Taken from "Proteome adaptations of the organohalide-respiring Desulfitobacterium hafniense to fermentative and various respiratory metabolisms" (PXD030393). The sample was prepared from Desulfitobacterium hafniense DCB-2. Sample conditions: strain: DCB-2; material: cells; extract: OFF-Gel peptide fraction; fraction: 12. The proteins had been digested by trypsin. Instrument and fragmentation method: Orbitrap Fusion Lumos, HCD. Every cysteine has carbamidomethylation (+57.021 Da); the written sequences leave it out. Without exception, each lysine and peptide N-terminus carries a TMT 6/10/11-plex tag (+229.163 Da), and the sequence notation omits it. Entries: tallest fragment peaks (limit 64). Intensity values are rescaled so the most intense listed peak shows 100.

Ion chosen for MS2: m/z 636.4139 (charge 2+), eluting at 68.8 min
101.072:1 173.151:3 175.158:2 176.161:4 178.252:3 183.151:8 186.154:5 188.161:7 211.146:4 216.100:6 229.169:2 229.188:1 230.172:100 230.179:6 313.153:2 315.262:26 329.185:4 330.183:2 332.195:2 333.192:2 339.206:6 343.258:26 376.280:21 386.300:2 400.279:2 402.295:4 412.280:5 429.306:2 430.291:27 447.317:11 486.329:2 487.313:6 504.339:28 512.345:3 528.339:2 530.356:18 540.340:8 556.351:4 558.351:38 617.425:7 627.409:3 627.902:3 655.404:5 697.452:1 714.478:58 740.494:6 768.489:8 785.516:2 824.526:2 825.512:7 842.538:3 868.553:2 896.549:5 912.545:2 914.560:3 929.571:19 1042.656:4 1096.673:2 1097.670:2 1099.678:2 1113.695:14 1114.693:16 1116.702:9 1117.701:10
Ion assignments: [(376.280, "y1"), (504.339, "y2"), (617.425, "y3"), (714.478, "y4"), (842.538, "y5"), (929.571, "y6"), (343.258, "b1"), (430.291, "b2"), (558.351, "b3"), (655.404, "b4"), (768.489, "b5"), (896.549, "b6"), (486.329, "y2-H2O"), (487.313, "y2-NH3"), (697.452, "y4-NH3"), (825.512, "y5-NH3"), (912.545, "y6-NH3"), (412.280, "b2-H2O"), (540.340, "b3-H2O"), (315.262, "a1"), (402.295, "a2"), (530.356, "a3"), (740.494, "a5"), (868.553, "a6"), (627.409, "prec-H2O 2+"), (627.902, "prec-NH3 2+"), (183.151, "int(PI-CO)"), (211.146, "int(PI)"), (216.100, "int(SQ)"), (313.153, "int(SQP)"), (339.206, "int(QPI)"), (101.072, "imm Q"), (230.172, "cleaved tag")]
Plausible peptides:
#1 ISQPIQK | 0.99
Calculated monoisotopic mass: 1270.8015 Da; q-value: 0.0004; Taxon: Desulfitobacterium hafniense; Neutral mass: 1270.813 Da; Order taken from the database: none